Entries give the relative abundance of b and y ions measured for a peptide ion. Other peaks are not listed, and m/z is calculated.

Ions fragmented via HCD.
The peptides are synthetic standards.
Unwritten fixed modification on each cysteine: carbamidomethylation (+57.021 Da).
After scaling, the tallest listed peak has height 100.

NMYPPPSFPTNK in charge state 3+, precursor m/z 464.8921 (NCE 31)
147.1128; 91 y1
230.1317; 7 y4 2+
246.0907; 68 b2
261.1557; 20 y2
409.1540; 90 b3
444.2347; 21 y8 2+
459.2562; 34 y4
506.2068; 100 b4
603.2595; 59 b5
606.3246; 9 y5
693.3566; 7 y6
787.3444; 9 b7
790.4094; 16 y7
887.4622; 25 y8

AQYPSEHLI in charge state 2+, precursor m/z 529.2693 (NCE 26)
132.1019; 26 y1
200.1030; 100 b2
348.1898; 28 y6 2+
363.1663; 14 b3
382.2449; 10 y3
429.7214; 13 y7 2+
598.3195; 11 y5
695.3723; 86 y6
858.4356; 77 y7

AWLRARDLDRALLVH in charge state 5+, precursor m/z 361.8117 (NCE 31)
156.0768; 100 y1
255.1452; 9 y2
258.1237; 3 b2
354.7294; 5 y6 2+
368.2292; 5 y3
412.2429; 1 y7 2+
418.5669; 6 b10 3+
426.9141; 2 y11 3+
442.2459; 2 b11 3+
468.7849; 4 y8 2+
478.9478; 3 y12 3+
481.3133; 2 y4
516.6425; 2 y13 3+
526.2984; 4 y9 2+
527.3089; 16 b4
552.3504; 1 y5
639.8675; 2 y11 2+
717.9180; 4 y12 2+
719.4073; 2 b12 2+

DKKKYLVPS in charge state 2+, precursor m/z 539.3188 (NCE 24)
106.0499; 6 y1
203.1026; 100 y2
302.1711; 7 y3
372.2242; 5 b3
438.2711; 7 b7 2+
486.7975; 16 b8 2+
776.4665; 11 b6
875.5349; 68 b7